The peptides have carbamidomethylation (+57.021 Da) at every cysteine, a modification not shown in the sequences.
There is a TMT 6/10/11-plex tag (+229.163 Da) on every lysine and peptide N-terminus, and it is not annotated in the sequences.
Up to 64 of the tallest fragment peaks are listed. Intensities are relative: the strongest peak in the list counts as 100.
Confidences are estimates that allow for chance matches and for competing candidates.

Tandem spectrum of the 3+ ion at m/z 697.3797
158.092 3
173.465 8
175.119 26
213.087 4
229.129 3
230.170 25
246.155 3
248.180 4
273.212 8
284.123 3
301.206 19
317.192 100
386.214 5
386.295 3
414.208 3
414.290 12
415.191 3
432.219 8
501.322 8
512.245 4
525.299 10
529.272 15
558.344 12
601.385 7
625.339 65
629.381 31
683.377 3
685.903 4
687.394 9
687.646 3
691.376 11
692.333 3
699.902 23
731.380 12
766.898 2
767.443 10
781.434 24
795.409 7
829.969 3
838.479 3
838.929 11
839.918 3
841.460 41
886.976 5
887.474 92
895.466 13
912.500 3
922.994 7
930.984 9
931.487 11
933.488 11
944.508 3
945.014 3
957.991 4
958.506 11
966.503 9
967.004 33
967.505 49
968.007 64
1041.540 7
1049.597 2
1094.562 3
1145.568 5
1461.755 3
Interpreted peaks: 175.119 = y1 +R, 246.155 = y2 +A, 317.192 = y3 +A, 432.219 = y4 +N[+0.9840], 529.272 = y5 +P, 692.333 = y6 +Y, 1049.597 = y7 +K, 525.299 = y7++, 625.339 = y9++ +AE, 1461.755 = y11 +PD, 731.380 = y11++, 766.898 = y12++ +A, 795.409 = y13++ +G, 838.929 = y14++ +S, 895.466 = y15++ +L, 301.206 = b1 +A, 414.290 = b2 +L, 501.322 = b3 +S, 558.344 = b4 +G, 629.381 = b5 +A, 841.460 = b7 +PD, 912.500 = b8 +A, 1041.540 = b9 +E, 699.902 = b10++ +K, 781.434 = b11++ +Y, 887.474 = b13++ +PN[+0.9840], 922.994 = b14++ +A, 958.506 = b15++ +A, 158.092 = y1-NH3, 229.129 = y2-NH3, 414.208 = y4-H2O, 415.191 = y4-NH3, 512.245 = y5-NH3, 273.212 = a1, 386.295 = a2, 601.385 = a5, 691.376 = parent-H2O+++, 213.087 = internal PD, 284.123 = internal APD, 933.488 = internal PDAEKY, 230.170 = cleaved tag
Peptide call: ALSGAPDAEKYPN[+0.9840]AAR (99%)
Modifications: deamidation on N13
Elemental formula: C86[13C]8H150N22[15N]2O29
Calculated monoisotopic mass: 2089.1210 Da
Intensity explained: 72%
Measured neutral mass: 2089.117 Da

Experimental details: The sample under study is from Thermochaetoides thermophila. Peptides were generated by digestion with trypsin. Run on Q Exactive Plus, fragmented with HCD.